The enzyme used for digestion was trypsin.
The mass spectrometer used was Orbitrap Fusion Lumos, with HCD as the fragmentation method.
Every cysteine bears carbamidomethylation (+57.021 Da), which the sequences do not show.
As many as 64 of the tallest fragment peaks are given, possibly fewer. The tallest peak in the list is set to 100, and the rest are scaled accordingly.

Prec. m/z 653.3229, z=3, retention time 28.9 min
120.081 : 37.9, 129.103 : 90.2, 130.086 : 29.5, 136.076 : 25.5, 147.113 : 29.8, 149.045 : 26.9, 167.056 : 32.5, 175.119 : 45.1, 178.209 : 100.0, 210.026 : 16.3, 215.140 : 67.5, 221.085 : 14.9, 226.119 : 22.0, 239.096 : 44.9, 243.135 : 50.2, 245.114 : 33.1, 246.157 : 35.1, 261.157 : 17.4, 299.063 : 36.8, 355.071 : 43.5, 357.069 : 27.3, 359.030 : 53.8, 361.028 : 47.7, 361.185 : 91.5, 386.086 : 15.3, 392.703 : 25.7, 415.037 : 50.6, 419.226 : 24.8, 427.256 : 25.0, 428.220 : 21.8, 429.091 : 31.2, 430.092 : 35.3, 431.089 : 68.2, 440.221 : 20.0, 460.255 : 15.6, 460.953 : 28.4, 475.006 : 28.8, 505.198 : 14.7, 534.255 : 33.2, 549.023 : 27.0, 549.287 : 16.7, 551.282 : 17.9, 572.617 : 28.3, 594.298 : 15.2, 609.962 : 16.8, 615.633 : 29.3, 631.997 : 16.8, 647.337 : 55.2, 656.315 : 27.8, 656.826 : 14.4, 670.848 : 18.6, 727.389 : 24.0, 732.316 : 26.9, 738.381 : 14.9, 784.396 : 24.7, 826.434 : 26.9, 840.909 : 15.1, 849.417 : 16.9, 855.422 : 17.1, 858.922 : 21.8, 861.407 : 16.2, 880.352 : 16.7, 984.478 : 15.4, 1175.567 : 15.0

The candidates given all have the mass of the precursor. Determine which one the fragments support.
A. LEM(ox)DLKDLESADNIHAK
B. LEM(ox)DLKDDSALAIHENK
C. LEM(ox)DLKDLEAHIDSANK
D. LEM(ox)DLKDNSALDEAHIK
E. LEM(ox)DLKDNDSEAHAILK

C, that is, LEM(ox)DLKDLEAHIDSANK.

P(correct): 99%
What each peak is:
129.103	y1-H2O
130.086	y1-NH3
147.113	y1
215.140	a2
243.135	b2
261.157	y2
392.703	y7++
419.226	y4
428.220	y8++
505.198	b4
534.255	y5
549.287	y10++
572.617	y15+++
615.633	y16+++
631.997	precursor-CH4SO+++
647.337	y6
656.315	b11++
670.848	y12++
727.389	y13++
784.396	y7
849.417	b15++
861.407	b7
984.478	y9